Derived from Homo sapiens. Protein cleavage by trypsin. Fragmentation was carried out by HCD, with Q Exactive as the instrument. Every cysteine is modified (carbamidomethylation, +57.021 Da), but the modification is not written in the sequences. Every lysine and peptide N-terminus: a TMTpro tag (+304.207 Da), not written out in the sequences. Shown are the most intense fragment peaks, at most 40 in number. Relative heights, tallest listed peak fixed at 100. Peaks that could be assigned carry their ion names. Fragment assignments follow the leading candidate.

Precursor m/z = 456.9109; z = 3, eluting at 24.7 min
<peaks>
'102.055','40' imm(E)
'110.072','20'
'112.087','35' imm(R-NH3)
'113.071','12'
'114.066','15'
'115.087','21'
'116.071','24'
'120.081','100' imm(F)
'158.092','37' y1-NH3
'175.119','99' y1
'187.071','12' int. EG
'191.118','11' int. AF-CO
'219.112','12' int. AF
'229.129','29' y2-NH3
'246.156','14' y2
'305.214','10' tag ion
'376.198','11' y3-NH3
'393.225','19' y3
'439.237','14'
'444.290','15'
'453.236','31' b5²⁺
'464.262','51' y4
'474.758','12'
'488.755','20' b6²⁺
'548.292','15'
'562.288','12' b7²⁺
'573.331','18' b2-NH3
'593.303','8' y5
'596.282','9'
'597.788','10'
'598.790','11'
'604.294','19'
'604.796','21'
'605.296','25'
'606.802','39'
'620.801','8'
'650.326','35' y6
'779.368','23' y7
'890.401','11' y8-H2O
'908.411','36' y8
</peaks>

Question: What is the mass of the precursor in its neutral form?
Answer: It is 1367.711 Da, since (m/z − 1.00728) × 3 gives that value.

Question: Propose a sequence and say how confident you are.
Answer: REEGEAFAR [0.99]